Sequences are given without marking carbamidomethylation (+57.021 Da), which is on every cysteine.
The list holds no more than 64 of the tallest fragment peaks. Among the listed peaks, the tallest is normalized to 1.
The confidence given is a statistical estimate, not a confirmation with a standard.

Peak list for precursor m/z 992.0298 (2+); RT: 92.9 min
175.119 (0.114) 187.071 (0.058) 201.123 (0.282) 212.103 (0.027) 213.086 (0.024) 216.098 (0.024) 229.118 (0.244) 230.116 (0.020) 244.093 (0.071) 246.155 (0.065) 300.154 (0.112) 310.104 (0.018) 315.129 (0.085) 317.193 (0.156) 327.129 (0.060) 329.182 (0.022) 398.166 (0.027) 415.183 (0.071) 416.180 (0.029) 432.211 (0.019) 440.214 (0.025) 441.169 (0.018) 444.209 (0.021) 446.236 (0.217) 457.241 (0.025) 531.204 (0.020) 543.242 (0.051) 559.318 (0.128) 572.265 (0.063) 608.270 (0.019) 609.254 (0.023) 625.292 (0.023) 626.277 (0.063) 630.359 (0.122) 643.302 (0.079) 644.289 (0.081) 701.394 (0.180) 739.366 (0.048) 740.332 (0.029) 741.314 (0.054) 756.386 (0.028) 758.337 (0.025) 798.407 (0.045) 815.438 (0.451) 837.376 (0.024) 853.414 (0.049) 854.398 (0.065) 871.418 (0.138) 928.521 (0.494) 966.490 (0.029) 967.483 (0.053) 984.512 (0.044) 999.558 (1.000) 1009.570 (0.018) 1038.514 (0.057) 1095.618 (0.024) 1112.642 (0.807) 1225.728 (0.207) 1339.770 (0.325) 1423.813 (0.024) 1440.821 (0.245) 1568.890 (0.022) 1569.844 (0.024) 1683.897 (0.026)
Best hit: DIADQTNLLALNAAIEAAR [very strong]
Formula: C84H143N25O30 | Monoisotopic mass: 1982.0433 Da | Explained intensity: 90% | Cleavages seen: 17 of 18 | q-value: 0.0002 | Neutral mass: 1982.045 Da
Explained peaks: 175.119 y1, 187.071 int. AD, 201.123 a2, 212.103 int. QT-H2O, 216.098 int. TN, 229.118 b2, 230.116 int. QT, 244.093 int. DQ, 246.155 y2, 300.154 b3, 315.129 int. ADQ, 317.193 y3, 329.182 int. TNL, 415.183 b4, 416.180 int. ADQT, 446.236 y4, 457.241 int. QTNL, 543.242 b5, 559.318 y5, 626.277 b6-H2O, 630.359 y6, 644.289 b6, 701.394 y7, 758.337 b7, 798.407 y8-NH3, 815.438 y8, 853.414 b8-H2O, 854.398 b8-NH3, 871.418 b8, 928.521 y9, 966.490 b9-H2O, 967.483 b9-NH3, 999.558 y10, 1038.514 b10-NH3, 1095.618 y11-NH3, 1112.642 y11, 1225.728 y12, 1339.770 y13, 1440.821 y14, 1568.890 y15, 1683.897 y16

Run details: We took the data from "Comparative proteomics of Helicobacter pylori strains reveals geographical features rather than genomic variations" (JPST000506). Recorded for this sample: organism: Helicobacter pylori. Protein cleavage by trypsin.